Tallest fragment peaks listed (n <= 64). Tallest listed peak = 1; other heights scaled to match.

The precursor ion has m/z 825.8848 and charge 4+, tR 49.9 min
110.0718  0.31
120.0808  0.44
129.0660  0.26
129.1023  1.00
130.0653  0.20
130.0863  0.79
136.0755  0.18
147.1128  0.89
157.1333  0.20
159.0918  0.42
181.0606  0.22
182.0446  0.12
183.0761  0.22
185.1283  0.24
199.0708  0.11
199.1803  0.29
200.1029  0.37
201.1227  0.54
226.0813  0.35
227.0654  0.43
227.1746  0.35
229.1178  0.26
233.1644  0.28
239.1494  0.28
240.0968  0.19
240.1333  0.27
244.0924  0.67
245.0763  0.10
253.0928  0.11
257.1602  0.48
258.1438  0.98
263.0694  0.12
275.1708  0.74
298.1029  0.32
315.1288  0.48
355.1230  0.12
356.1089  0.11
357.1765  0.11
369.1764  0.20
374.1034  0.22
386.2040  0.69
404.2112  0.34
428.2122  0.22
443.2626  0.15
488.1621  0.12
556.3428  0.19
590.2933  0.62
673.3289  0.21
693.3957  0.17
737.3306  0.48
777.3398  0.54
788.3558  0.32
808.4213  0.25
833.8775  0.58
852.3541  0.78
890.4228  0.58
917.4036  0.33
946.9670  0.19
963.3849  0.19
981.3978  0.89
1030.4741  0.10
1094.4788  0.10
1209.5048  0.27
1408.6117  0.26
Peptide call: KKADLHDEEDEQDILLAQDLEDM[+15.9949]WEQK
Conf.: 99%
Could also be: none found
Modified residues: oxidation on M23; Molecular formula: C140H218N36O54S; Error: -1.2 ppm; Share of listed intensity explained: 81%; Source protein: Large ribosomal subunit protein mL46 (MRPL46, Q9H2W6); Protein's organism: Homo sapiens
Peak assignments: immonium H = 110.0718 | b2 2+ = 129.1023 | y1-NH3 = 130.0863 | y1 = 147.1128 | internal-LA-CO = 157.1333 | immonium W = 159.0918 | internal-LA = 185.1283 | internal-IL-CO = 199.1803 | internal-AQ = 200.1029 | internal-DL-CO = 201.1227 | internal-DE-H2O = 227.0654 | internal-IL = 227.1746 | internal-DL = 229.1178 | internal-QD = 244.0924 | internal-DE = 245.0763 | internal-HD = 253.0928 | y2-H2O = 257.1602 | y2-NH3 = 258.1438 | internal-DM[+15.9949] = 263.0694 | y2 = 275.1708 | internal-AQD = 315.1288 | internal-QDI = 357.1765 | y3-H2O = 386.2040 | y3 = 404.2112 | internal-LAQD = 428.2122 | b4 = 443.2626 | internal-DEQD = 488.1621 | b5 = 556.3428 | y4 = 590.2933 | y5-CH4SO = 673.3289 | b6 = 693.3957 | y5 = 737.3306 | b13 2+ = 777.3398 | y6-CH4SO = 788.3558 | b7 = 808.4213 | b14 2+ = 833.8775 | y6 = 852.3541 | b15 2+ = 890.4228 | y7-CH4SO = 917.4036 | b16 2+ = 946.9670 | y7-H2O = 963.3849 | y7 = 981.3978 | y8 = 1094.4788 | y9 = 1209.5048 | y11 = 1408.6117

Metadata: The sample comes from Homo sapiens. Digested with trypsin. The experiment used HCD for fragmentation.